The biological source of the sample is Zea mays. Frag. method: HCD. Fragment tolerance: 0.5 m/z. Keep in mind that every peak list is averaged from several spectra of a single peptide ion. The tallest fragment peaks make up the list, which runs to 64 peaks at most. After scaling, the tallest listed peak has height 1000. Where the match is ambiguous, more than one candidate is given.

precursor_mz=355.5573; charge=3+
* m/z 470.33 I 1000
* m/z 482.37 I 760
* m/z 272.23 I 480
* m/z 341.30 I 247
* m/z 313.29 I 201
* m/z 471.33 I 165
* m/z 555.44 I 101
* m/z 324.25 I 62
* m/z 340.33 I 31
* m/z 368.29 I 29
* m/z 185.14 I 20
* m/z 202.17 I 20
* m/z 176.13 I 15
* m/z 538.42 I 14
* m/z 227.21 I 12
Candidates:
1. RALEIPLPR | 99%
Molecular formula: C48H85N15O12
Monoisotopic mass: 1063.6502 Da
Explained intensity: 96%
Order not shown by the fragments: R1-L3, P6-L7, P8-R9
Assigned peaks:
y2+: 272.23
a3+: 313.29
b3-NH3+: 324.25
b3+: 341.30
y3-NH3+: 368.29
b4+: 470.33
b4+ isotope: 471.33
y4+: 482.37
a5+: 555.44